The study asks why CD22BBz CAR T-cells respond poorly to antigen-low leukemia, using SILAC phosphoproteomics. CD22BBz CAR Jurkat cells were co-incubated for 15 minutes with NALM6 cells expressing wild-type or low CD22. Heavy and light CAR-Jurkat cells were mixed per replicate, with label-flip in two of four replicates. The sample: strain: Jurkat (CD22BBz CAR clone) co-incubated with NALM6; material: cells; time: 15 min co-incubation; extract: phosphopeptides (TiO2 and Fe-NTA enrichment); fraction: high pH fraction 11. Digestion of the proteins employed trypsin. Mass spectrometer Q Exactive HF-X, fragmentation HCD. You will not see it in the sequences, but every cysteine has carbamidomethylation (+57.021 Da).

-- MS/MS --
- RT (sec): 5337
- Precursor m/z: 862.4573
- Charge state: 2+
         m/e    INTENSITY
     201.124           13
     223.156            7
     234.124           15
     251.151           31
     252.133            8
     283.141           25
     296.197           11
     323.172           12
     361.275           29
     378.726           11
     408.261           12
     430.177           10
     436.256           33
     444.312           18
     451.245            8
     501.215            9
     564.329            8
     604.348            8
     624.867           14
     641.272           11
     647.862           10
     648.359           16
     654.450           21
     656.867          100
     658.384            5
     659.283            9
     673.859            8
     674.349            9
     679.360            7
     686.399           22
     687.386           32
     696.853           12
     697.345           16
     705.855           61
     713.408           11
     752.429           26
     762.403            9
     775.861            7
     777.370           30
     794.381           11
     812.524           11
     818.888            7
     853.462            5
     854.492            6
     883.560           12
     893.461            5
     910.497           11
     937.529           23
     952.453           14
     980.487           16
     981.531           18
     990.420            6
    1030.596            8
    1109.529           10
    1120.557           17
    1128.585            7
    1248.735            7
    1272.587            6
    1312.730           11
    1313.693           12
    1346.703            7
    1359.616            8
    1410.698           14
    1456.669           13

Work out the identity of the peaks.
y3 +PLK(+4) 361.275 | y6 +PIT(ph) 752.429 | y7 +T 853.462 | y8 +G 910.497 | y9 +A 981.531 | y10 +M(ox) 1128.585 | y13 +PGQ 1410.698 | y13++ 705.855 | y14++ +L 762.403 | b2 +IS 201.124 | y4-H3PO4 444.312 | y6-H3PO4 654.450 | y8-H3PO4 812.524 | y8-NH3 893.461 | y9-H3PO4 883.560 | y10-H3PO4 1030.596 | y13-H3PO4 1312.730 | y13-CH4SO 1346.703 | y13-H3PO4++ 656.867 | y13-CH4SO++ 673.859 | y13-H2O++ 696.853 | y13-NH3++ 697.345 | y14-H3PO4++ 713.408 | b3-H2O 296.197 | int. PGQ 283.141 | int. PGQM(ox) 430.177 | int. PGQM(ox)A 501.215

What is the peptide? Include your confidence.
ISLPGQM(ox)AGTPIT(ph)PLK(+4)
Estimated confidence: 99%

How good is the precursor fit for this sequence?
Referenced to the computed m/z of 862.4537, the error is +4.1 ppm.

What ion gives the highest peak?
At m/z 656.867 the ion is y13-H3PO4++, which denotes the last 13 residues (PGQMAGTPITPLK), charge 2+ after loss of phosphoric acid.

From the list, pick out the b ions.
b2.